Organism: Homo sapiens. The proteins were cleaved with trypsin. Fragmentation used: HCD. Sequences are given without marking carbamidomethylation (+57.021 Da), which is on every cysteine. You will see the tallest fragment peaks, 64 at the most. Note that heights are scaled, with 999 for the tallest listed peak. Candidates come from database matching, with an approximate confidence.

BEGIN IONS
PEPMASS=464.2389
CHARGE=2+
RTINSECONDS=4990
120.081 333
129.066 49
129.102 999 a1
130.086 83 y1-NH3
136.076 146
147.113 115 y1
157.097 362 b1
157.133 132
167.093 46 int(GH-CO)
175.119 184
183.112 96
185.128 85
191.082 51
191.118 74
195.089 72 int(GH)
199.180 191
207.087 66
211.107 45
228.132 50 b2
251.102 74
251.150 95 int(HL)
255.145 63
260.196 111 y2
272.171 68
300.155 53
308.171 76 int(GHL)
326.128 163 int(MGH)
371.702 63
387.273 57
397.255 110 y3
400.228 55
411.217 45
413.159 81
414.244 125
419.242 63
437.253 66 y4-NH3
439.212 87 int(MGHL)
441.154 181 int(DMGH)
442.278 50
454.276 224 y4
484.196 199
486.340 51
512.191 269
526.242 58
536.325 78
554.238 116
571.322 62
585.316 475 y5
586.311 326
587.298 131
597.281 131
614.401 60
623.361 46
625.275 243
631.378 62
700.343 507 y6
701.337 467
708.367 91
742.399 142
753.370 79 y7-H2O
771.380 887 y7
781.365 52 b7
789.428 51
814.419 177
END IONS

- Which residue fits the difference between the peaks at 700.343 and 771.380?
  The gap amounts to 71.037; the matching residue is alanine (A) at residue mass 71.037.

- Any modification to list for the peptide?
  Yes. The peptide carries the following: carbamylation on the N-terminus.

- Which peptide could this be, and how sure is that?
  (carb)-IADMGHLK
ID confidence: 0.99
Next best: n/a

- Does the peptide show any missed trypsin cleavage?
  Count: 0.

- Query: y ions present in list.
  y1, y2, y3, y4, y5, y6 and y7.

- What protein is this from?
  Proliferating cell nuclear antigen (PCNA, P12004), residues 241 to 248.

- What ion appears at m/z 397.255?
  m/z 397.255 = y3; the last 3 residues (HLK), charge 1+.